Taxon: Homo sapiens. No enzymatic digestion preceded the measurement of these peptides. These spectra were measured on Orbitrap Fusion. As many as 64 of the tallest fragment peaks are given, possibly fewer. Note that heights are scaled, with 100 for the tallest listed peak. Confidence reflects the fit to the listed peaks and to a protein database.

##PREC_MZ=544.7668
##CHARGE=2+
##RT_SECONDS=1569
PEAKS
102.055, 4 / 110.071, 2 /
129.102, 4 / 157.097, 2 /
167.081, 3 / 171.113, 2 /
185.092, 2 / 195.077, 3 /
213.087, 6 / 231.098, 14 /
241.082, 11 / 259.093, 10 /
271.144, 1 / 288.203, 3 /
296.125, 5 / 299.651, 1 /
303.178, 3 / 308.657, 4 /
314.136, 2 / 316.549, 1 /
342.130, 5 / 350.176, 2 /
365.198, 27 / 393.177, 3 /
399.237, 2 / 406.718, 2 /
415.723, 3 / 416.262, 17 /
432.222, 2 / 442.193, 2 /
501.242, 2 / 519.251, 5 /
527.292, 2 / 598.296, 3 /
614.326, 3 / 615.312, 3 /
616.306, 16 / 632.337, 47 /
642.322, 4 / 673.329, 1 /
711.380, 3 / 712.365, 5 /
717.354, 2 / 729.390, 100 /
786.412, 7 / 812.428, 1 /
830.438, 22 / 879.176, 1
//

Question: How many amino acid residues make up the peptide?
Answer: Number of residues: 9.

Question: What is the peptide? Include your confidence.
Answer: {"EETPSEQRI": "99%"}

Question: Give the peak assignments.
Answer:
- 288.203: y2+
- 416.262: y3+
- 632.337: y5+
- 729.390: y6+
- 365.198: y6++
- 830.438: y7+
- 415.723: y7++
- 259.093: b2+
- 399.237: y3-NH3+
- 527.292: y4-H2O+
- 614.326: y5-H2O+
- 615.312: y5-NH3+
- 711.380: y6-H2O+
- 712.365: y6-NH3+
- 812.428: y7-H2O+
- 406.718: y7-H2O++
- 241.082: b2-H2O+
- 342.130: b3-H2O+
- 102.055: a1+
- 231.098: a2+
- 157.097: internal PS-CO
- 167.081: internal PS-H2O
- 185.092: internal PS
- 296.125: internal PSE-H2O
- 314.136: internal PSE
- 442.193: internal PSEQ
- 501.242: internal SEQR
- 598.296: internal PSEQR

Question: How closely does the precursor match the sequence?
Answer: With a calculated m/z of 544.7646, the error comes to +4.1 ppm.

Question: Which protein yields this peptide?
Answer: Zinc finger protein 211 (ZNF211, Q13398), residues 81 to 89.